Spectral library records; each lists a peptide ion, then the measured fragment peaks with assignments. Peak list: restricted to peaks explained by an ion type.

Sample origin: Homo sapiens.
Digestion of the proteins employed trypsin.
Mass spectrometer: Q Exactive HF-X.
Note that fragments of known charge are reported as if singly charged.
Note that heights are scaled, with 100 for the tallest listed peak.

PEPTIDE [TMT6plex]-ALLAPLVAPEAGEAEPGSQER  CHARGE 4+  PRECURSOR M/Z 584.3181
673.3279(100) <y6>
598.4141(87) <b4>
527.3767(38) <b3>
808.5517(35) <b6>
576.2751(27) <y5>
227.1031(26) <internal-PE>
230.1708(25) <tag ion>
414.2922(23) <b2>
298.1404(20) <internal-APE>
695.4667(18) <b5>
102.0551(17) <immonium E>
175.1194(16) <y1>
907.6201(15) <b7>
199.1082(14) <internal-PE-CO>
978.6580(13) <b8>
301.2084(10) <b1>
258.1091(9) <internal-QE>
201.0875(9) <internal-EA>
187.0717(8) <internal-GE>
183.1497(8) <internal-PL-CO>
484.2044(8) <internal-PEAGE>
355.1621(7) <internal-PEAG>
519.2531(7) <y4>
211.1446(7) <internal-PL>
873.4086(6) <y8>
655.3171(6) <y6-H2O>
656.3007(6) <y6-NH3>
155.0818(5) <internal-PG>
780.5565(5) <a6>
169.0975(5) <internal-AP>
1130.5096(5) <y11>
1059.4734(5) <y10>
310.2134(5) <internal-PLV>
555.2421(4) <internal-PEAGEA>
802.3720(4) <y7>
499.3823(4) <a3>
304.1623(4) <y2>
141.1026(3) <internal-AP-CO>
386.2971(3) <a2>
158.0927(3) <y1-NH3>
101.0711(3) <immonium Q>
381.2505(3) <internal-APLV>
607.3455(3) <internal-PLVAPE>
570.4186(3) <a4>
370.1741(3) <internal-PGSQ>
784.3598(3) <y7-H2O>
273.2132(3) <a1>
209.0926(3) <internal-PE-H2O>
173.0925(2) <internal-EA-CO>
499.2156(2) <internal-PGSQE>
280.1297(2) <y5-NH3++>
112.0871(2) <immonium R-NH3>
242.1142(2) <internal-PGS>
1259.5510(2) <y12>
284.1248(2) <internal-EPG>
432.2207(2) <y3>
329.1456(2) <internal-AGEA>
369.1776(2) <internal-APEA>
183.0769(2) <internal-EA-H2O>
879.6245(2) <a7>
216.0984(1) <internal-SQ>
159.0768(1) <internal-GE-CO>
Confidence: 0.99

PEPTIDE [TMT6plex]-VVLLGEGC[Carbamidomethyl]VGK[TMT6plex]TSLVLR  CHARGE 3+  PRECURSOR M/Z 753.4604
230.1710(100) <tag ion>
175.1196(30) <y1>
329.2403(20) <b1>
428.3084(15) <b2>
541.3929(14) <b3>
301.2447(13) <a1>
102.0552(11) <immonium E>
133.0434(10) <immonium C(cam)>
1418.8398(9) <y11>
654.4780(7) <b4>
158.0930(4) <y1-NH3>
711.4993(4) <b5>
840.5404(3) <b6>
1102.7173(3) <y8>
288.2040(3) <y2>
112.0872(3) <immonium R-NH3>
1759.0258(3) <b13>
271.1755(3) <y2-NH3>
400.3131(2) <a2>
Confidence: 0.99

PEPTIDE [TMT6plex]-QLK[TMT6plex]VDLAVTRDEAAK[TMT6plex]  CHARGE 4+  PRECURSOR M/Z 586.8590
230.1710(100) <tag ion>
1172.6416(37) <y9-NH3>
1042.6708(20) <b5>
376.2769(18) <y1>
358.2297(11) <b1>
1226.7911(10) <b7>
447.3141(10) <y2>
112.0872(6) <immonium R-NH3>
1155.7551(6) <b6>
518.3510(5) <y3>
1302.7623(5) <y10>
330.2344(5) <a1>
102.0552(5) <immonium E>
101.0712(3) <immonium Q>
471.3153(3) <b2>
647.3951(3) <y4>
Confidence: 0.99

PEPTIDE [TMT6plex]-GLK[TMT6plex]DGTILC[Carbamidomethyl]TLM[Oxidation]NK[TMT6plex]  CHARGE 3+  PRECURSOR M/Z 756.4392
572.3580(100) <b7++>
872.5623(84) <b4>
1030.6320(82) <b6>
230.1708(78) <tag ion>
1256.8007(72) <b8>
1115.7213(52) <a7>
490.3196(34) <y2>
1002.6368(33) <a6>
1416.8313(32) <b9>
1517.8801(29) <b10>
1499.8695(28) <b10-H2O>
376.2765(25) <y1>
947.5206(22) <y6-CH4SO>
686.4420(21) <y4-CH4SO>
1388.8370(21) <a9>
787.4893(20) <y5-CH4SO>
1060.6041(14) <y7-CH4SO>
1228.8054(12) <a8>
1630.9648(11) <b11>
929.5827(11) <b5>
1489.8826(10) <a10>
1143.7166(10) <b7>
637.3554(9) <y3>
1331.7554(7) <y10-CH4SO>
1602.9685(6) <a11>
1125.7059(6) <b7-H2O>
1012.6200(5) <b6-H2O>
187.1445(5) <internal-TI-CO>
851.4877(5) <y5>
1612.9528(5) <b11-H2O>
287.1933(5) <b1>
1011.5197(5) <y6>
400.2766(4) <b2>
473.2933(4) <y2-NH3>
1713.9969(4) <b12-CH4SO>
262.0864(4) <internal-C[Carbamidomethyl]T>
133.0433(3) <immonium C(cam)>
375.1702(3) <internal-LC[Carbamidomethyl]T>
357.1601(3) <internal-LC[Carbamidomethyl]T-H2O>
372.2815(2) <a2>
1173.6899(2) <y8-CH4SO>
274.1229(2) <internal-LC[Carbamidomethyl]>
1124.6018(2) <y7>
215.1395(2) <internal-TI>
Confidence: 0.99

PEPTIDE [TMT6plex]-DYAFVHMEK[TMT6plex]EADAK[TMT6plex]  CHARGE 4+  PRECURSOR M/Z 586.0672
230.1710(100) <tag ion>
110.0715(21) <immonium H>
136.0761(17) <immonium Y>
120.0811(16) <immonium F>
102.0552(10) <immonium E>
726.3683(8) <b4>
579.2996(7) <b3>
1379.7646(6) <y8>
825.4378(4) <b5>
1248.7249(4) <y7>
376.2768(4) <y1>
447.3141(4) <y2>
1516.8220(3) <y9>
358.2662(2) <y1-H2O>
508.2614(2) <b2>
698.3716(2) <a4>
345.1981(2) <b1>
633.3799(1) <y4>
Confidence: 0.99

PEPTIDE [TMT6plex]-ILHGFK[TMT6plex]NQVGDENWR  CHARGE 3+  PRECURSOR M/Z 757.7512
230.1709(100) <tag ion>
343.2551(40) <b1>
604.2851(31) <y4>
175.1194(28) <y1>
456.3394(27) <b2>
315.2601(26) <a1>
110.0715(20) <immonium H>
1678.8545(16) <y12>
1396.8491(15) <b8>
159.0921(13) <immonium W>
1667.9703(12) <b11>
1928.9965(12) <y14>
593.3995(12) <b3>
475.2424(11) <y3>
776.3350(10) <y6>
1268.7904(8) <b7>
875.4032(6) <y7>
1117.5048(6) <y9>
361.1990(5) <y2>
158.0927(5) <y1-NH3>
344.1726(5) <y2-NH3>
650.4206(5) <b4>
120.0810(5) <immonium F>
1911.0590(5) <b13>
1154.7480(5) <b6>
251.1510(5) <internal-LH>
565.4041(5) <a3>
458.2160(4) <y3-NH3>
112.0871(4) <immonium R-NH3>
428.3447(4) <a2>
1474.7628(3) <y10>
797.4900(3) <b5>
1003.4593(3) <y8>
1797.0122(2) <b12>
1126.7532(2) <a6>
216.0985(2) <internal-EN-CO>
195.0881(2) <internal-HG>
769.4936(2) <a5>
1661.8213(2) <y12-NH3>
223.1559(2) <internal-LH-CO>
101.0711(2) <immonium Q>
244.0932(2) <internal-EN>
1100.4813(2) <y9-NH3>
308.1728(2) <internal-LHG>
1552.9460(2) <b10>
102.0552(2) <immonium E>
586.2760(2) <y4-H2O>
Confidence: 0.99